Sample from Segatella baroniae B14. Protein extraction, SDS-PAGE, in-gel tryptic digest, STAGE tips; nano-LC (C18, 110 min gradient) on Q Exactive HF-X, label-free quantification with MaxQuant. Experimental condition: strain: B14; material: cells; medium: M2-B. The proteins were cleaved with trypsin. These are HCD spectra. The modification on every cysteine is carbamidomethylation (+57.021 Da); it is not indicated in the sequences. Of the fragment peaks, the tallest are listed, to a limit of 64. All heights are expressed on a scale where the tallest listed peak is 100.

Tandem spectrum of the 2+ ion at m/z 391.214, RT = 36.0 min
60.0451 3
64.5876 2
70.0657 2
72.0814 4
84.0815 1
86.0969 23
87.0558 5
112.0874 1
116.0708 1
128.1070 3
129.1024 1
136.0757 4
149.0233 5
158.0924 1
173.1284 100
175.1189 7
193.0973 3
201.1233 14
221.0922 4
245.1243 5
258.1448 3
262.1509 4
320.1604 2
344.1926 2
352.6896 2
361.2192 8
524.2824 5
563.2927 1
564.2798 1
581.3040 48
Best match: SLGYVSR, almost certain, 99%
Elemental formula: C34H56N10O11; Intensity explained: 91%; Backbone bonds with an ion: 5 of 6; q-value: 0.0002
Identified fragments:
ion	m/z
a1+	60.0451
Imm-V	72.0814
Imm-L/I	86.0969
Imm-R-NH3	112.0874
Imm-Y	136.0757
y1-NH3+	158.0924
a2+	173.1284
y1+	175.1189
int(GY-CO)	193.0973
b2+	201.1233
int(GY)	221.0922
y2-NH3+	245.1243
b3+	258.1448
y2+	262.1509
int(GYV)	320.1604
y3-NH3+	344.1926
y3+	361.2192
y4+	524.2824
y5-H2O+	563.2927
y5-NH3+	564.2798
y5+	581.3040